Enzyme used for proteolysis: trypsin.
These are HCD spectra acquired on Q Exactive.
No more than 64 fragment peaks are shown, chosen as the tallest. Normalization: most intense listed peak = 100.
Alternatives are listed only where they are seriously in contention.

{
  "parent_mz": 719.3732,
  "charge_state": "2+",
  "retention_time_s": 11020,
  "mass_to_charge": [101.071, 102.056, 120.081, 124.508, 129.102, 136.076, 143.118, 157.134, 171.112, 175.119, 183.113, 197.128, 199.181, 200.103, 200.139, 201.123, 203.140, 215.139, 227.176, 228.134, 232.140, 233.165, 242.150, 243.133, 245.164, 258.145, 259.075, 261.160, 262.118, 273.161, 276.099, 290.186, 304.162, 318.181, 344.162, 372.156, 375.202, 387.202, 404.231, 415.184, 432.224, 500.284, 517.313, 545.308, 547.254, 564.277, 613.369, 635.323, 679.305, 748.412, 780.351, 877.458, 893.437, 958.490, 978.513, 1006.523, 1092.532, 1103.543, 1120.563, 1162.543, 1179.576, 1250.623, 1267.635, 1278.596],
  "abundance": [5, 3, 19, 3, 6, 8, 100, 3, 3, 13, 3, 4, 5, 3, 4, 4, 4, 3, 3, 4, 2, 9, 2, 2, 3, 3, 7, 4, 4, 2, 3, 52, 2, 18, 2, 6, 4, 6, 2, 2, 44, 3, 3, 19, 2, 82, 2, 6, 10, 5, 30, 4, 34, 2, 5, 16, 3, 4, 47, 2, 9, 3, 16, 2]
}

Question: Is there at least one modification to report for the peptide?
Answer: Modified: yes (carbamidomethylation on the N-terminus).

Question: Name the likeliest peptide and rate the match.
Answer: (+57.02)-IFNLLTDPYER (strong, 90%)

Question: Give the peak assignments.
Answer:
- y1, 175.119
- y2, 304.162
- y4, 564.277
- y5, 679.305
- y6, 780.351
- y7, 893.437
- y8, 1006.523
- y9, 1120.563
- y10, 1267.635
- b1, 171.112
- b2, 318.181
- b3, 432.224
- b4, 545.308
- y4-NH3, 547.254
- y9-NH3, 1103.543
- a1, 143.118
- a2, 290.186
- a3, 404.231
- a4, 517.313
- internal-LT-H2O, 197.128
- internal-LL-CO, 199.181
- internal-NL-CO, 200.139
- internal-LT, 215.139
- internal-LL, 227.176
- internal-NL, 228.134
- internal-FN, 262.118
- internal-FNL, 375.202
- E immonium, 102.056
- F immonium, 120.081
- Y immonium, 136.076

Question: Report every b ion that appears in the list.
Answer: b1, b2, b3 and b4.

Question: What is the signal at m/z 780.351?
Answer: What appears at m/z 780.351 is y6, namely the last 6 residues (TDPYER), charge 1+.

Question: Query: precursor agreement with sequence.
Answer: Compared with the calculated m/z (719.3723), the error amounts to +1.3 ppm.

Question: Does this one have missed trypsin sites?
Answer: There are none.